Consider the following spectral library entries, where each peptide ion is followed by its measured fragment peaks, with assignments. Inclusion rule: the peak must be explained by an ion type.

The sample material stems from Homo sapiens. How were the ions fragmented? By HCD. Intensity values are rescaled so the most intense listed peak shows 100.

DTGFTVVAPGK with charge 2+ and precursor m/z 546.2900
[120.081:18] "Imm-F"
[129.103:8] "y(1)-H2O"
[147.113:7] "y(1)"
[177.102:5] "internal GF-CO"
[189.087:33] "a(2)"
[199.072:18] "b(2)-H2O"
[201.124:6] "internal TV"
[204.135:7] "y(2)"
[205.097:3] "internal GF"
[217.082:23] "b(2)"
[249.123:5] "internal FT"
[256.093:36] "b(3)-H2O"
[274.104:15] "b(3)"
[283.176:6] "y(3)-H2O"
[288.134:3] "internal TGF-H2O"
[300.192:4] "internal TVV"
[301.188:100] "y(3)"
[306.145:4] "internal TGF"
[354.213:3] "y(4)-H2O"
[372.225:34] "y(4)"
[393.177:10] "a(4)"
[421.172:4] "b(4)"
[429.250:4] "y(9)-H2O(2+)"
[471.294:27] "y(5)"
[504.212:6] "b(5)-H2O"
[570.362:21] "y(6)"
[603.279:5] "b(6)-H2O"
[621.293:3] "b(6)"
[671.410:54] "y(7)"
[818.480:8] "y(8)"
[875.500:35] "y(9)"
Confidence: very strong, 99%